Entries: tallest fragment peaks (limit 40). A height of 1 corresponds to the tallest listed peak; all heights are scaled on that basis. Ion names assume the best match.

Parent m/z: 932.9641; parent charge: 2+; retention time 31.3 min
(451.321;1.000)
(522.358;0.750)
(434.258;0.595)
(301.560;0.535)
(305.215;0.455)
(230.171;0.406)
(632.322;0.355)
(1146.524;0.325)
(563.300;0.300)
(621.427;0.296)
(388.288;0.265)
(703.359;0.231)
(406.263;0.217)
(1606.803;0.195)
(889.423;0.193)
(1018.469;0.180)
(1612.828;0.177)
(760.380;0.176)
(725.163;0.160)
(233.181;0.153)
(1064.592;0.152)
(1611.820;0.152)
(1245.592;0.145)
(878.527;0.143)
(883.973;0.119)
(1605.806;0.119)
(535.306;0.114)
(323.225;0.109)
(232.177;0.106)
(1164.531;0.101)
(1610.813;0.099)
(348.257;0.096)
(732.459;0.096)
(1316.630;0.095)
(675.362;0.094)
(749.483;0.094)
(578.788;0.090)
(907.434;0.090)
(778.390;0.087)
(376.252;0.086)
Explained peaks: 451.321 is y1 +K[+304.2071], 522.358 is y2 +A, 621.427 is y3 +V, 749.483 is y4 +Q, 878.527 is y5 +E, 1064.592 is y7 +GE, 434.258 is b1 +[+304.2071]-E, 563.300 is b2 +E, 732.459 is y4-NH3, 632.322 is b3-H3PO4, 703.359 is b4-H3PO4, 760.380 is b5-H3PO4, 889.423 is b6-H3PO4, 1018.469 is b7-H3PO4, 1146.524 is b8-H3PO4, 1245.592 is b9-H3PO4, 1316.630 is b10-H3PO4, 406.263 is a1, 535.306 is a2, 883.973 is precursor-H3PO4 2+, 305.215 is whole tag
Possible peptides:
* [+304.2071]-EES[+79.9663]AGEEQVAK[+304.2071] [99%]
Matched intensity: 66%
Backbone bonds with an ion: 8 of 10
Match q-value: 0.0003
Protein's organism: Mus musculus
Measured neutral mass: 1863.914 Da
Order taken from the database: S3-A4, G5-E6

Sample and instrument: The sample originates from Mus musculus. Recorded for this sample: material: brain. The peptides come from proteins digested with trypsin. The instrument in this experiment was Q Exactive HF; ions were fragmented by HCD.